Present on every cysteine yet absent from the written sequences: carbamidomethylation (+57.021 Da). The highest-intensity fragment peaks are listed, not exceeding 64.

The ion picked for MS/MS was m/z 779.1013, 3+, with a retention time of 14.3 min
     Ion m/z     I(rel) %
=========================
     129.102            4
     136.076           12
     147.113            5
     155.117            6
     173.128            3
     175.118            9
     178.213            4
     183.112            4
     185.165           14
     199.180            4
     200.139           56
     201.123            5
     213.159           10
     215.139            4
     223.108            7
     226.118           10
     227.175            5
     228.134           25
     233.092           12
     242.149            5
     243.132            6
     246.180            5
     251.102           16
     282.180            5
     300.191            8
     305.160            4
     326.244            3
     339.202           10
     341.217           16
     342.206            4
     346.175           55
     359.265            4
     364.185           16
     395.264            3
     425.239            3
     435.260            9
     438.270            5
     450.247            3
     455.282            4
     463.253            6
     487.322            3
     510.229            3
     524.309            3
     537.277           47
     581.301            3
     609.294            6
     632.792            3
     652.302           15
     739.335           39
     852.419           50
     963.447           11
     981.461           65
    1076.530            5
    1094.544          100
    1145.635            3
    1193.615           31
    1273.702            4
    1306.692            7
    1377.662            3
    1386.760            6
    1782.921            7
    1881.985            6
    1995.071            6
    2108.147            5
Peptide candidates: {"NILLVSDGHLQDESLTLQLVK": "near certain"}
Formula: C103H175N27O34
Precursor error: +1.1 ppm
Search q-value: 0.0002
Neutral mass: 2334.282 Da
Order taken from the database: N1-I2, S6-L10, D12-L17
Assigned peaks:
- 129.102: y1-H2O+
- 147.113: y1+
- 200.139: a2+
- 228.134: b2+
- 246.180: y2+
- 341.217: b3+
- 359.265: y3+
- 487.322: y4+
- 1145.635: y10+
- 1273.702: y11+
- 1782.921: y16+
- 1881.985: y17+
- 1995.071: y18+
- 2108.147: y19+

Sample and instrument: Proteolytic enzyme: trypsin. The data come from Orbitrap Fusion Lumos.